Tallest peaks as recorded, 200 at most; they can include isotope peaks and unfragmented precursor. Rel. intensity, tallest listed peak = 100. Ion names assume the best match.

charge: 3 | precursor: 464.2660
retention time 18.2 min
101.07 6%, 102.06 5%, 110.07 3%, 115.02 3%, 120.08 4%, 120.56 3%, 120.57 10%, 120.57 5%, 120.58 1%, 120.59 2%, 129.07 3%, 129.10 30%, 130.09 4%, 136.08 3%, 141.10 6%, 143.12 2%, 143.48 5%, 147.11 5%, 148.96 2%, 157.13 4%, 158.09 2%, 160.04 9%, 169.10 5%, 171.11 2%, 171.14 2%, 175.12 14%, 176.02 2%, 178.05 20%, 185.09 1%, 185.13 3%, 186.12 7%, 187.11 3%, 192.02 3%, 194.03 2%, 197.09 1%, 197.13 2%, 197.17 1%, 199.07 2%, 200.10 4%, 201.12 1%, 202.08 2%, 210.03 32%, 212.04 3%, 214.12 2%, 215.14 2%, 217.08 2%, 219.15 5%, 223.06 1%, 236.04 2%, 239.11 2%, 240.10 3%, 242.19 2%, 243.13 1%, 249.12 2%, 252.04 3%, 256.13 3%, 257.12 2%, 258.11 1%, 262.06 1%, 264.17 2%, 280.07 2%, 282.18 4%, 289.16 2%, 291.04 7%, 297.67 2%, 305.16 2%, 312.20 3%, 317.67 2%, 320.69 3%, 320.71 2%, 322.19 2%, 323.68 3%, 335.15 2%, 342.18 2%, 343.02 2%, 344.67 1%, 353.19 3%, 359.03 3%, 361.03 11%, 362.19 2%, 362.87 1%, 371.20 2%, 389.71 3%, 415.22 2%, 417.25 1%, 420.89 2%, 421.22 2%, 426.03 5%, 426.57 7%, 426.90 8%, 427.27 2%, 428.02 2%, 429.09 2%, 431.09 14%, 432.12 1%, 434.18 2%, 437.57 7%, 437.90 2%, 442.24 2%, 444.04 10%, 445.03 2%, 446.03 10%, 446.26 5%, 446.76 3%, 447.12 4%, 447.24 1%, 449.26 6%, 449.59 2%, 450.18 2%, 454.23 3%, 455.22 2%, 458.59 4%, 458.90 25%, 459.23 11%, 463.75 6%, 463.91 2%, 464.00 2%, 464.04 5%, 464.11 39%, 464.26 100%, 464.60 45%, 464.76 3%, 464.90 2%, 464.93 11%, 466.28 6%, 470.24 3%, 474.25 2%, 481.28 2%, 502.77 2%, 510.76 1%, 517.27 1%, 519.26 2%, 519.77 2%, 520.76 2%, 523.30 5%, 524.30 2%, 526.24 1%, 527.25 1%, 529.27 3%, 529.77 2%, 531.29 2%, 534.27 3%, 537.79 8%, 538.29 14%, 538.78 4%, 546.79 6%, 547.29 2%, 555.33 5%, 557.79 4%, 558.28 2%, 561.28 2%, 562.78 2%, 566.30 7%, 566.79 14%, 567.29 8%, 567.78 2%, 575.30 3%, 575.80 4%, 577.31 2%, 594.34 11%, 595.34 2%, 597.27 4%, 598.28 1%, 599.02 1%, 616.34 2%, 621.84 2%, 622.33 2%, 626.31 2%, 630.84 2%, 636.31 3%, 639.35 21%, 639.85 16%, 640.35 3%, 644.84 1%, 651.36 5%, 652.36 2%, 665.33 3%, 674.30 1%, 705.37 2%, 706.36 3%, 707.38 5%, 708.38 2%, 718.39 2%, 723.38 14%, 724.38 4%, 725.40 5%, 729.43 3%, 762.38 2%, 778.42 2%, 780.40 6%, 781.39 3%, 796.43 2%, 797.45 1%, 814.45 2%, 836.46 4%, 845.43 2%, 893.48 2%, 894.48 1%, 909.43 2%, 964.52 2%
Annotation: 175.12 y1 | 466.28 y3 | 594.34 y4 | 297.67 y4 2+ | 723.38 y5 | 362.19 y5 2+ | 836.46 y6 | 964.52 y7 | 546.79 y8 2+ | 639.35 y9 2+ | 426.57 y9 3+ | 427.27 b3 | 555.33 b4 | 797.45 b6 | 158.09 y1-NH3 | 577.31 y4-NH3 | 289.16 y4-NH3 2+ | 705.37 y5-H2O | 706.36 y5-NH3 | 353.19 y5-H2O 2+ | 474.25 y7-NH3 2+ | 537.79 y8-H2O 2+ | 630.84 y9-NH3 2+ | 282.18 b2-NH3 | 141.10 b2-H2O 2+ | 458.59 p-NH3 3+ | 464.26 p 3+ | 442.24 int(K[Carbamidomethyl]QQ) | 101.07 immonium Q | 102.06 immonium E | 136.08 immonium Y | 464.60 p 3+ iso1 | 464.93 p 3+ iso2 | 547.29 y8 2+ iso1 | 595.34 y4 iso1 | 639.85 y9 2+ iso1 | 640.35 y9 2+ iso2 | 724.38 y5 iso1
Candidate: IK[Carbamidomethyl]QQIEQYKR (prob. 0.70); else something unlisted (prob. 0.30)

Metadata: Sample: Caenorhabditis elegans. Conditions of this sample: treatment: BS3 cross-linking; dose: 0.5 mM BS3; extract: in-gel trypsin digest of cross-linked bands. Enzyme used for proteolysis: trypsin. Measurements were performed with Orbitrap Ascend as the instrument.